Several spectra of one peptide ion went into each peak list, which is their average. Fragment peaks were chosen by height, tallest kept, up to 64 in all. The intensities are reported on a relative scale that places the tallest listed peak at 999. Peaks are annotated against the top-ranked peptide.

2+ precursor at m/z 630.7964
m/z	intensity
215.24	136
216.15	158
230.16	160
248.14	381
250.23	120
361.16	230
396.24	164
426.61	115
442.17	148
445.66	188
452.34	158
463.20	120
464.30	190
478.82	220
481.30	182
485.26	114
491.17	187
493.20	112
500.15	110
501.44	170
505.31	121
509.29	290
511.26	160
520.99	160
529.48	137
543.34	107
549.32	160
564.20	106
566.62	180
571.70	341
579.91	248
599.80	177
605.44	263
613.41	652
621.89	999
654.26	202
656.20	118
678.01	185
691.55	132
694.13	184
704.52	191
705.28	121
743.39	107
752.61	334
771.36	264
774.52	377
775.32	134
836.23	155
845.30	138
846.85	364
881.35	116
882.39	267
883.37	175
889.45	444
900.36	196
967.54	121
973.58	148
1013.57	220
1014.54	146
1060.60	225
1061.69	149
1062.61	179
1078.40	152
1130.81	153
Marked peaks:
| m/z | ion |
|---|---|
| 216.15 | a2 |
| 230.16 | y2-H2O |
| 248.14 | y2 |
| 361.16 | y3 |
| 481.30 | a4 |
| 491.17 | b4-H2O |
| 509.29 | b4 |
| 566.62 | y9++ |
| 605.44 | y5 |
| 621.89 | precursor-H2O++ |
| 656.20 | b5 |
| 752.61 | y6 |
| 771.36 | b6 |
| 882.39 | b7-H2O |
| 889.45 | y7 |
| 900.36 | b7 |
| 1013.57 | b8 |
| 1014.54 | b8 iso1 |
Sequence: ENQHFDEITK
Conf.: firm
Other contenders: none in contention
Mods: none
Chemical formula: C54H81N15O20
Calculated monoisotopic mass: 1259.5782 Da
Cleavages seen: 7 of 9
Order taken from the database: N2-Q3, T9-K10

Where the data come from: The sample comes from Escherichia coli. Ions fragmented via HCD. Fragment tolerance: 0.5 m/z.